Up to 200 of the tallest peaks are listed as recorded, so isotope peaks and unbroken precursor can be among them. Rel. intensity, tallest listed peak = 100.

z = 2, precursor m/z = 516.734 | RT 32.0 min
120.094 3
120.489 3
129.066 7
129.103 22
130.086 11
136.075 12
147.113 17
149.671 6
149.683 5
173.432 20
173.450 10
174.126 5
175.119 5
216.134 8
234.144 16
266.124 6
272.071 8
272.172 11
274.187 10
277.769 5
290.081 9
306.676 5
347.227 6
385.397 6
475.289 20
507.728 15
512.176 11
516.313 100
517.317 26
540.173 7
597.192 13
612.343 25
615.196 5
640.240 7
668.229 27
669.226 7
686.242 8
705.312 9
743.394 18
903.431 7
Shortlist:
#1 EC(cam)MHGALSK 99%
Elemental formula: C41H69N13O14S2
Monoisotopic mass: 1031.4528 Da
Matched intensity: 50%
Source protein: Isoform 2 of Ubiquitin-associated protein 2-like (Ubap2l, Q80X50-2)
Location: 149-157
Ion assignments: 129.07 int GA, 129.10 y1-H2O, 130.09 y1-NH3, 147.11 y1, 216.13 y2-H2O, 234.14 y2, 266.12 int HGA, 272.07 b2-H2O, 290.08 b2, 306.68 y6²⁺, 347.23 y3, 475.29 y5, 507.73 parent-H2O²⁺, 540.17 b4-H2O, 597.19 b5-H2O, 612.34 y6, 615.20 b5, 668.23 b6-H2O, 686.24 b6, 743.39 y7, 903.43 y8

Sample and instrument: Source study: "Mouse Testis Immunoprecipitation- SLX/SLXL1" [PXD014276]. The material is from Mus musculus. Immunoprecipitation of SLX/SLXL1 from mouse testis lysate followed by mass spectrometry. Testes from wild type, Slx knockout, Slxl1 knockout and double knockout males were compared to identify interacting proteins. The sample: material: testis lysate; treatment: SLX/SLXL1 antibody immunoprecipitation. Proteins were subjected to digestion with trypsin. The method of fragmentation was HCD.